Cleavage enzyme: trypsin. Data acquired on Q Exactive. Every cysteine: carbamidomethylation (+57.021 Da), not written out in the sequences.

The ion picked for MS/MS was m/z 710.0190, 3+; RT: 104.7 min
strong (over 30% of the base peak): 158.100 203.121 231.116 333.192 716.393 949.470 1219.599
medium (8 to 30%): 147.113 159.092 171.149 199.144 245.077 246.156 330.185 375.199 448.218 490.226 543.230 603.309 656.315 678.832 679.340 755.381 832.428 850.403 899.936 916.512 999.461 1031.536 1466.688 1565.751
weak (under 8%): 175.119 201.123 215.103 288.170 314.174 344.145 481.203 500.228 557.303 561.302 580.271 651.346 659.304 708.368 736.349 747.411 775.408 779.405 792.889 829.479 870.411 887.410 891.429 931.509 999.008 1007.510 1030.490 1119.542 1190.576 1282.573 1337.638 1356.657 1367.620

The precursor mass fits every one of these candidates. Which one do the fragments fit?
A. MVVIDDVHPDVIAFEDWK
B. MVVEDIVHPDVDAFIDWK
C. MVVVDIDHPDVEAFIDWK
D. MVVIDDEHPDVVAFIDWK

The answer is C.

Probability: 99%
Labelled peaks: 203.121 = a2; 231.116 = b2; 333.192 = y2; 1219.599 = y10; 949.470 = y16²⁺; 899.936 = y15²⁺; 159.092 = W immonium; 850.403 = y14²⁺; 171.149 = int. VV-CO; 330.185 = b3; 448.218 = y3; 678.832 = y11²⁺; 147.113 = y1; 199.144 = int. VV; 792.889 = y13²⁺; 314.174 = int. VVD; 999.008 = y17²⁺; 215.103 = int. VD; 708.368 = y5; 779.405 = y6; 561.302 = y4; 736.349 = y12²⁺; 1007.510 = y8; 481.203 = int. DIDH; 1356.657 = y11; 344.145 = int. DID; 659.304 = int. PDVEAF
Another precursor seems to contribute: GHNYAIVDEVDSILIDEAR (3+), giving 175.119 = y1; 246.156 = y2; 375.199 = y3; 490.226 = y4; 543.230 = b5; 603.309 = y5; 656.315 = b6; 716.393 = y6; 755.381 = b7; 829.479 = y7; 870.411 = b8; 916.512 = y8; 1031.536 = y9